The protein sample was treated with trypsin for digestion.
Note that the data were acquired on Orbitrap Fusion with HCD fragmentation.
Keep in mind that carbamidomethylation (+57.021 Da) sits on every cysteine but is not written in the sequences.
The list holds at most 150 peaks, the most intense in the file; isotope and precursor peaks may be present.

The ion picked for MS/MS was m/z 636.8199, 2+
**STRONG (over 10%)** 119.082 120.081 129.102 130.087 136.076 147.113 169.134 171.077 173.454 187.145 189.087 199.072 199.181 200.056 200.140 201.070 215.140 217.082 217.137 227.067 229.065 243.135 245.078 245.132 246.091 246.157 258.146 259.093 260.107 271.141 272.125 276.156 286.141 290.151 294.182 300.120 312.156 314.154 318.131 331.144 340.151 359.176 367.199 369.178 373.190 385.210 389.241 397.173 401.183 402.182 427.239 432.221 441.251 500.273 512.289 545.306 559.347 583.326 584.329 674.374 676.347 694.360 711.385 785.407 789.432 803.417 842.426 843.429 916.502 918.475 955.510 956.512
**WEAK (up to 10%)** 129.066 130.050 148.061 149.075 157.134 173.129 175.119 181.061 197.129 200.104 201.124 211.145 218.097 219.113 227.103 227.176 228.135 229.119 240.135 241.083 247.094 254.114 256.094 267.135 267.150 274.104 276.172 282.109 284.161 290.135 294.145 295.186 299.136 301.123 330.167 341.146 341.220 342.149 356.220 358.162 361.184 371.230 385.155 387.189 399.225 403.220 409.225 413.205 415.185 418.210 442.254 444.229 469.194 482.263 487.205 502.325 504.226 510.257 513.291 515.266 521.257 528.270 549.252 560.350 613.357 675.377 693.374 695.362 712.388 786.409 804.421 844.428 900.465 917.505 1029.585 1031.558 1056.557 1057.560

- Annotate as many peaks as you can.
  - imm. F, 120.08
- y1-H2O, 129.10
- y1-NH3, 130.09
- y1, 147.11
- a2, 189.09
- b2-H2O, 199.07
- b2-NH3, 200.06
- b2, 217.08
- QAA internal, 271.14
- y2-H2O, 276.17
- a3, 290.14
- AAF internal, 290.15
- y2, 294.18
- y2 isotope, 295.19
- b3-H2O, 300.12
- b3-H2O isotope, 301.12
- N(+0.98)TI-H2O internal, 312.16
- b3, 318.13
- N(+0.98)TI internal, 330.17
- MQA internal, 331.14
- IMQ internal, 373.19
- MQAA internal, 402.18
- b4-H2O, 413.21
- QAAF internal, 418.21
- y3, 441.25
- y3 isotope, 442.25
- IMQA internal, 444.23
- y4, 512.29
- y4 isotope, 513.29
- y5, 583.33
- y5 isotope, 584.33
- y6-NH3, 694.36
- y6-NH3 isotope, 695.36
- y6, 711.39
- y6 isotope, 712.39
- y7, 842.43
- y7 isotope, 843.43
- y7 2nd isotope, 844.43
- y8, 955.51
- y8 isotope, 956.51
- y9, 1056.56
- y9 isotope, 1057.56

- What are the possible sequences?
  TN(+0.98)TIMQAAFFK, 95%

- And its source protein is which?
  Pyruvate:ferredoxin (Flavodoxin) oxidoreductase (nifJ, A0A3P1VZP4), residues 557 to 567; the same sequence is also encoded elsewhere (other genes: 1).

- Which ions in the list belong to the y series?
  y1, y2, y3, y4, y5, y6, y7, y8 and y9.